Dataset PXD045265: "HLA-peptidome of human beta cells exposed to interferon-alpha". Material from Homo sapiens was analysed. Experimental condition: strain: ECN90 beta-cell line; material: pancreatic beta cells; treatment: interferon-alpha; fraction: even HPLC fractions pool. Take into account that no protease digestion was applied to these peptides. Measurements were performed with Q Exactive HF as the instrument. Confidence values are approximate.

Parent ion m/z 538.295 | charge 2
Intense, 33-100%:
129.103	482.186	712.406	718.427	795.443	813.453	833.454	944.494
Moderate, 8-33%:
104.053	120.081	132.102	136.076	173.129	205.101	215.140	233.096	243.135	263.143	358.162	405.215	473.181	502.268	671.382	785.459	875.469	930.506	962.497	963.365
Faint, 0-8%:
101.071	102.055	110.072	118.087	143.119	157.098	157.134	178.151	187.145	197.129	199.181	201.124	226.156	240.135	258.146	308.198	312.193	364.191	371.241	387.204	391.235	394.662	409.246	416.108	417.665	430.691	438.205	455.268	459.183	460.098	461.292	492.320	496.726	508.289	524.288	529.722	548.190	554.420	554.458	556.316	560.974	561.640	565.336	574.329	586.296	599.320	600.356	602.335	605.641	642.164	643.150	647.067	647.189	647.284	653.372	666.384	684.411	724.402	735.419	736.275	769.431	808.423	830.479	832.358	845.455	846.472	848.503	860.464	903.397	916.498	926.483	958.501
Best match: KEFPPLTML
Probability: 99%
Next best: none
PTMs: none
Chemical formula: C51H82N10O13S
Share of listed intensity explained: 43%
Bond coverage: 7 of 8
Protein: Suppressor of tumorigenicity 7 protein-like (ST7L, Q8TDW4)
Precursor neutral mass: 1074.575 Da
Stretches of unproven order: K1-E2
Interpreted peaks: 813.453 b7; 795.443 b7-H2O; 712.406 b6; 944.494 b8; 671.382 y6; 263.143 y2; 104.053 M immonium; 132.102 y1; 120.081 F immonium; 405.215 b3; 502.268 b4; 785.459 a7; 599.320 b5; 240.135 b2-H2O; 926.483 b8-H2O; 574.329 y5; 409.246 int PPLT; 364.191 y3; 684.411 a6; 556.316 y5-H2O; 102.055 E immonium; 916.498 a8; 387.204 b3-H2O; 312.193 int PLT; 308.198 int PPL; 258.146 b2; 653.372 y6-H2O; 455.268 int FPPL